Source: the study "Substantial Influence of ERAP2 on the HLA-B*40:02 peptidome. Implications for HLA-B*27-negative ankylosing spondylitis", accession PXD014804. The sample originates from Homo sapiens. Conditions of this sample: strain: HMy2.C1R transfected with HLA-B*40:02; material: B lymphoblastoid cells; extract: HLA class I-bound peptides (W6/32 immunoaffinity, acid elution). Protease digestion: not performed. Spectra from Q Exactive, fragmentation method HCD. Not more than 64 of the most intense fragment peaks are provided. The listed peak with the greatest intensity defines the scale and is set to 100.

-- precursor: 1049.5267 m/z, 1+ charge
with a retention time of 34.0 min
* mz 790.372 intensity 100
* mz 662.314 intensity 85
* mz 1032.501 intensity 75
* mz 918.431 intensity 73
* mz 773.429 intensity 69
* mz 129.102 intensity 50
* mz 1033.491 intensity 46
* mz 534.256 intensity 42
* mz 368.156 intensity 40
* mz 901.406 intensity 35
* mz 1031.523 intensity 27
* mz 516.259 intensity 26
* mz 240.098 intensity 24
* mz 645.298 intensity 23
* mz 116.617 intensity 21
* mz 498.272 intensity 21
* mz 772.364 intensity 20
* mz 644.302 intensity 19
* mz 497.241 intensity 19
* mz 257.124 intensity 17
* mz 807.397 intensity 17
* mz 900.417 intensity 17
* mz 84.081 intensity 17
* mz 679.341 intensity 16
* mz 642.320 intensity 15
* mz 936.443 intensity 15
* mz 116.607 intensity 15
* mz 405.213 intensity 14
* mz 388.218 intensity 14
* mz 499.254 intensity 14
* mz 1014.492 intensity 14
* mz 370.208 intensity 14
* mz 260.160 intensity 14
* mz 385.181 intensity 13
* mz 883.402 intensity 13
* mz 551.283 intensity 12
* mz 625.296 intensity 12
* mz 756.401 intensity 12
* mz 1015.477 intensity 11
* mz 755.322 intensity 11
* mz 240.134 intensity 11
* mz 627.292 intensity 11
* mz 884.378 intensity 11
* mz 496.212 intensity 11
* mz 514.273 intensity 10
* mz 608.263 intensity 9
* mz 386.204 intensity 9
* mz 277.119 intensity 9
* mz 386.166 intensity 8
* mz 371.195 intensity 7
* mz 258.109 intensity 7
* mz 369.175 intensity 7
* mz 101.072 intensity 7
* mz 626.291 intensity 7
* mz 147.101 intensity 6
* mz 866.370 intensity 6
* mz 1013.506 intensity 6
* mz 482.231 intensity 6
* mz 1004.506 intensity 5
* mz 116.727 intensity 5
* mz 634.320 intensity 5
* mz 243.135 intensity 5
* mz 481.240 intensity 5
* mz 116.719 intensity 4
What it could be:
* FEKEQQQL | confident
Modified residues: none
Elemental formula: C46H72N12O16
Precursor mass error: +0.5 ppm
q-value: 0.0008
Protein match: Integrin beta-7 (ITGB7, P26010)
Protein's organism: Homo sapiens
Stretches of unproven order: F1-E2
Ion assignments: 84.081: K-NH3 immonium, 101.072: Q immonium, 240.098: EQ-H2O internal, 257.124: QQ internal, 258.109: EQ internal, 260.160: y2, 277.119: b2, 368.156: EQQ-H2O internal, 370.208: y3-H2O, 385.181: QQQ internal, 386.166: EQQ internal, 386.204: KEQ internal, 388.218: y3, 405.213: b3, 499.254: y4-NH3, 534.256: b4, 634.320: a5, 644.302: b5-H2O, 662.314: b5, 772.364: b6-H2O, 790.372: b6, 900.417: b7-H2O, 901.406: b7-NH3, 918.431: b7, 1031.523: prec-H2O, 1032.501: prec-NH3